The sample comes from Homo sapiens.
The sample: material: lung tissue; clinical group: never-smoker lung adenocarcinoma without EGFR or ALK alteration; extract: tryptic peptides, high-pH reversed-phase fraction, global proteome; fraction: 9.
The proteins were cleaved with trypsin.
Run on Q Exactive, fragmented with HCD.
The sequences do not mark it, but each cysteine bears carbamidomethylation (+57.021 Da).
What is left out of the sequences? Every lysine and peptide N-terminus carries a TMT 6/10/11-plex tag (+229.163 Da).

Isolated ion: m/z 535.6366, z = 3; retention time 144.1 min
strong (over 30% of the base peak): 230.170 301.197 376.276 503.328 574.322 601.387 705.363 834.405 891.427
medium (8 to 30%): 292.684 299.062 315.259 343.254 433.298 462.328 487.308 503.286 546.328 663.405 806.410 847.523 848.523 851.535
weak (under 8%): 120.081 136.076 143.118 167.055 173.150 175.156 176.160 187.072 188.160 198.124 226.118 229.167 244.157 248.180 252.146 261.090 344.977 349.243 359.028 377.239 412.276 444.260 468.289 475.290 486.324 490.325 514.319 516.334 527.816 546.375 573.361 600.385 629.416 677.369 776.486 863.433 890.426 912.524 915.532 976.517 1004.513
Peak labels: 376.276: y1; 601.387: y3; 301.197: y3++; 343.254: b1; 503.286: b2; 574.322: b3; 705.363: b4; 834.405: b5; 891.427: b6; 1004.513: b7; 486.324: y2-H2O; 487.308: y2-NH3; 244.157: y2-NH3++; 292.684: y3-NH3++; 315.259: a1; 475.290: a2; 546.328: a3; 677.369: a4; 806.410: a5; 863.433: a6; 976.517: a7; 187.072: internal-EG; 198.124: internal-PQ-CO; 226.118: internal-PQ; 261.090: internal-ME; 230.170: tag ion
Proposed sequence: ICAMEGLPQK
Conf.: 99%
Molecular formula: C64[13C]8H123N15[15N]2O19S2 | Precursor mass error: +3.0 ppm | Intensity explained: 66% | Bond coverage: 8 of 9 | Order not fixed by the main ion series: P8-Q9